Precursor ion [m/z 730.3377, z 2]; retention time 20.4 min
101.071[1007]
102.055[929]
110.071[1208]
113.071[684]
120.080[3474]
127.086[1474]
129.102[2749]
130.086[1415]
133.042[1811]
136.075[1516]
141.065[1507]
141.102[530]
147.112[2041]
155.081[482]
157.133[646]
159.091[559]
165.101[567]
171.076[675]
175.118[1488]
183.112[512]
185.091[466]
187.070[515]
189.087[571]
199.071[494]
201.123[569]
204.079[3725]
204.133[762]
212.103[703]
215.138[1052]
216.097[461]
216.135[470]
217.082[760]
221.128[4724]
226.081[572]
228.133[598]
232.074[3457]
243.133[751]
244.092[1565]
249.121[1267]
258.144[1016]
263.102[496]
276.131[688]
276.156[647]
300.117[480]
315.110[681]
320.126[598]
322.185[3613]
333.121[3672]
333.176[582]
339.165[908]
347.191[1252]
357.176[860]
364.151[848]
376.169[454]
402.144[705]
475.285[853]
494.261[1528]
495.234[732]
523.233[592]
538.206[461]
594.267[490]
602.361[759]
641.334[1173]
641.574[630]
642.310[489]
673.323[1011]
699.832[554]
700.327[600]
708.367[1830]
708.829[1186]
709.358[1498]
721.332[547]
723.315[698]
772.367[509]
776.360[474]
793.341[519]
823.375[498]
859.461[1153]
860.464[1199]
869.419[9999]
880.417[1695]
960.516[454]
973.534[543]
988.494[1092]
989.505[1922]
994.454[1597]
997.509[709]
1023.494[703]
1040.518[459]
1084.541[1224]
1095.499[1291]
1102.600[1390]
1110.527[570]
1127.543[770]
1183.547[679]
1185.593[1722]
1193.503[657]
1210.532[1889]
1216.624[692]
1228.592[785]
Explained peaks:
102.06: imm E
120.08: imm F
129.10: y1-H2O
130.09: y1-NH3
133.04: a1
147.11: y1
204.08: a2
232.07: b2
258.14: y2-H2O
276.16: y2
315.11: b3-H2O
333.12: b3
347.19: y3
376.17: internal PMF
402.14: b4-H2O
494.26: y4
523.23: internal PMFF
721.33: p-H2O^2+
723.32: internal PMFFAE
772.37: y6
869.42: y7
1023.49: y8-NH3
1040.52: y8
1110.53: y9-NH3
1127.54: y9
1228.59: y10
Leading candidate: C(cam)ATSK(carb)PMFFAEK (0.90)
Modified residues: carbamidomethylation on C1 and carbamylation on K5
Calculated monoisotopic mass: 1458.6636 Da
Precursor mass error: -1.9 ppm
Intensity explained: 39%
Backbone bonds with an ion: 9 of 11
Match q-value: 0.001
Measured neutral mass: 1458.661 Da

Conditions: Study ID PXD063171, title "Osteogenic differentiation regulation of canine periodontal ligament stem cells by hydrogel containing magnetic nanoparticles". Biological source: Canis lupus lupus. The study tests whether an injectable silk fibroin hydrogel containing magnetic nanohydroxyapatite and/or osteogenic growth peptide promotes osteogenic differentiation of canine periodontal ligament stem cells. Proteomics of cells cultured with the different hydrogel formulations was used to identify the signalling pathways involved. Protease: trypsin. For these measurements the instrument was Q Exactive.